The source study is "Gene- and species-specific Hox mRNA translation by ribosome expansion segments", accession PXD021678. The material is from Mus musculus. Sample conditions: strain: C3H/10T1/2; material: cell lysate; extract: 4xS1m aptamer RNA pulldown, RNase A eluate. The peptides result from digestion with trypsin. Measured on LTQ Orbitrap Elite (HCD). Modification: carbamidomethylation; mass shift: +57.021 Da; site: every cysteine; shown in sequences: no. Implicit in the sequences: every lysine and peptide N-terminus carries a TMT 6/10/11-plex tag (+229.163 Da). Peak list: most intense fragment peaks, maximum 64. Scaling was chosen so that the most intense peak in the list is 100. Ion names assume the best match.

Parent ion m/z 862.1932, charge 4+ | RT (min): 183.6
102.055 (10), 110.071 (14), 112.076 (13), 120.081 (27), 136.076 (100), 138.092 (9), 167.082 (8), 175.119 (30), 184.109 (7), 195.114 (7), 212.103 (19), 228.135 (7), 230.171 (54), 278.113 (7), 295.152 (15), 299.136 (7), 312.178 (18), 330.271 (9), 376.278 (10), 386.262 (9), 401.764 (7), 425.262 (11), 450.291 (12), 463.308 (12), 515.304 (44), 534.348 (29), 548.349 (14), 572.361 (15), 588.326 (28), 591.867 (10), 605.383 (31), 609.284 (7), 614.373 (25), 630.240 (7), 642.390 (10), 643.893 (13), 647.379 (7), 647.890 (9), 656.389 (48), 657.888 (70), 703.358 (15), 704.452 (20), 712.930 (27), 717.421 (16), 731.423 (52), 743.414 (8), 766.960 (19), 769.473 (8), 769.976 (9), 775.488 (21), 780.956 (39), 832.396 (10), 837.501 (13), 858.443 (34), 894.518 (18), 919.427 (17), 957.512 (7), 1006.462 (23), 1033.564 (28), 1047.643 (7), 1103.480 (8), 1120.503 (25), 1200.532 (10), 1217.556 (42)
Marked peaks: y1+ +R = 175.12 | y2+ +H = 312.18 | y3+ +I = 425.26 | y4+ +Y = 588.33 | y5+ +D = 703.36 | y6+ +E = 832.40 | y7+ +S = 919.43 | y8+ +S = 1006.46 | y9+ +N = 1120.50 | y10+ +P = 1217.56 | y10++ = 609.28 | b3+ +GLD = 515.30 | b4+ +V = 614.37 | b5+ +E = 743.41 | b6+ +D = 858.44 | b7+ +V = 957.51 | b8++ +K = 657.89 | b9++ +F = 731.42 | b10++ +V = 780.96 | b11++ +I = 837.50 | b12++ +N = 894.52 | b14++ +YD = 1033.56 | y2-NH3+ = 295.15 | y9-NH3+ = 1103.48 | y10-NH3+ = 1200.53 | internal PN-CO = 184.11 | internal PN = 212.10 | internal IN = 228.14 | internal NY = 278.11 | internal PNS = 299.14 | internal DVK = 572.36 | internal PNSSED = 630.24 | imm E = 102.06 | imm H = 110.07 | imm F = 120.08 | imm Y = 136.08 | tag ion = 230.17
Likeliest peptide: GLDVEDVKFVINYDYPNSSEDYIHR
Est. probability: 99%
Formula: C150[13C]8H235N35[15N]2O49; Monoisotopic mass: 3444.7243 Da; Cleavages seen: 21 of 24; Protein's organism: Mus musculus